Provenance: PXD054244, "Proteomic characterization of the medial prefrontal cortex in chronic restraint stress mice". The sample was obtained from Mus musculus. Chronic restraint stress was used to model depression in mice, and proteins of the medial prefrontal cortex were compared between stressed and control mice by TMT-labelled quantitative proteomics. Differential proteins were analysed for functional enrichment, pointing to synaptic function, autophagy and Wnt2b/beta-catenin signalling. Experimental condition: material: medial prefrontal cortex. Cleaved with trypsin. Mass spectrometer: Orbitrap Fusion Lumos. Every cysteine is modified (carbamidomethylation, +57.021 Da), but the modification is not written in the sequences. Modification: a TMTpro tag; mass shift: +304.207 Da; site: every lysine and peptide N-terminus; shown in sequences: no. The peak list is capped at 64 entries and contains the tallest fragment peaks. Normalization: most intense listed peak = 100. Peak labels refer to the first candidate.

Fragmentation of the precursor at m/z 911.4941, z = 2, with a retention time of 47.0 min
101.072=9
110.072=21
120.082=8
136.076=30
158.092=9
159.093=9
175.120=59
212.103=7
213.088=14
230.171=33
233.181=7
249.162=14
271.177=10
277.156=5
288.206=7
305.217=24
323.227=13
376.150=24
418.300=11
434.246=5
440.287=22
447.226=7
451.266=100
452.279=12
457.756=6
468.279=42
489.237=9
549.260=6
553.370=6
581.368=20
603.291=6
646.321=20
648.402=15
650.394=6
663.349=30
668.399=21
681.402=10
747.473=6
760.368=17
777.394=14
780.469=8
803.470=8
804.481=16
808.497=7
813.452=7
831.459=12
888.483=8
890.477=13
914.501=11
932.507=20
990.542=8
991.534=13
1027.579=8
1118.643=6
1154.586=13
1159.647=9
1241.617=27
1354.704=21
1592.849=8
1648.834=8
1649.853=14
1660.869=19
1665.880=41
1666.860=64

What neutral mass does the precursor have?
It comes to 1820.974 Da, via (m/z − 1.00728) × 2.

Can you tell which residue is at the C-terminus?
Arginine (R).

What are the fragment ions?
ion	m/z
y1	175.120
y2	288.206
y3	451.266
y5	663.349
y6	777.394
y7	890.477
y8	991.534
y9	1154.586
y10	1241.617
y11	1354.704
b1	468.279
b2	581.368
b3	668.399
b4	831.459
b5	932.507
b7	1159.647
y1-NH3	158.092
y2-NH3	271.177
y3-NH3	434.246
y4-NH3	549.260
y5-NH3	646.321
y6-NH3	760.368
b3-H2O	650.394
b4-H2O	813.452
b5-H2O	914.501
b6-H2O	1027.579
a1	440.287
a2	553.370
a4	803.470
int. NP	212.103
int. PD	213.088
int. YI-CO	249.162
int. YI	277.156
int. PDY	376.150
int. PDYI	489.237
Y immonium	136.076
intact tag	305.217

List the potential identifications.
1) YLSYTLNPDYIR (prob. 99%)

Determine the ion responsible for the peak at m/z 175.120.
That peak, m/z 175.120, is y1: the last residue (R), charge 1+.

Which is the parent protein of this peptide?
Aminopeptidase N (Anpep, P97449), residues 843 to 854.

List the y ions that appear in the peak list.
y1, y2, y3, y5, y6, y7, y8, y9, y10 and y11.